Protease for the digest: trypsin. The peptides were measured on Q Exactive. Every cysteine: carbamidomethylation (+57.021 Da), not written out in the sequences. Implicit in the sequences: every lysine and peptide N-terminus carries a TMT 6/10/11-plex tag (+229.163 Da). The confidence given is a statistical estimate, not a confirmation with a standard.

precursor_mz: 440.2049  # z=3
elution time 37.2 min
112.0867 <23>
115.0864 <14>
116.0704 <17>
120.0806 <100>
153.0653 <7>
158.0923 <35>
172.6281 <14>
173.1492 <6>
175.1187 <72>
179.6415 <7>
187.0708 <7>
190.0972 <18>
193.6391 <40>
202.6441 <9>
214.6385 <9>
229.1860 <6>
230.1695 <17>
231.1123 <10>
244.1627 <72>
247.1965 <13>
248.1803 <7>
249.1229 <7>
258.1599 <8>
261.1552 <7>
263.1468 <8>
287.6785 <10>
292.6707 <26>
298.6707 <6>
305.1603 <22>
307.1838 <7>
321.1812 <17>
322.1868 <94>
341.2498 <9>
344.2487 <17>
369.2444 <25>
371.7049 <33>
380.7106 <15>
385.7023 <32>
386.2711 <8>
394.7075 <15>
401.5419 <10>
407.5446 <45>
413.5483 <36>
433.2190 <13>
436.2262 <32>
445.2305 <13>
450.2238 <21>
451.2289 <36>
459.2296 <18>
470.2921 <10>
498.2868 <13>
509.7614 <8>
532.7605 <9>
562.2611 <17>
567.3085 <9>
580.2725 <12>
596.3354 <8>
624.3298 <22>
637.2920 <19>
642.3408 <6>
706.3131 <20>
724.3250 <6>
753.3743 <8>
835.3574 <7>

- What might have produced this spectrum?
  RES[Phospho]GEEFR [very strong]

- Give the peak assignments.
  175.1187  y1
322.1868  y2
451.2289  y3
580.2725  y4
637.2920  y5
386.2711  b1
193.6391  b1^2
258.1599  b2^2
158.0923  y1-NH3
305.1603  y2-NH3
433.2190  y3-H2O
562.2611  y4-H2O
706.3131  y6-H3PO4
835.3574  y7-H3PO4
498.2868  b2-NH3
292.6707  b3-H3PO4^2
321.1812  b4-H3PO4^2
385.7023  b5-H3PO4^2
450.2238  b6-H3PO4^2
407.5446  precursor-H3PO4^3
187.0708  GE internal
112.0867  immonium R-NH3
120.0806  immonium F
230.1695  whole tag

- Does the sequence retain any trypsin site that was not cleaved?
  Yes, 1: after R1.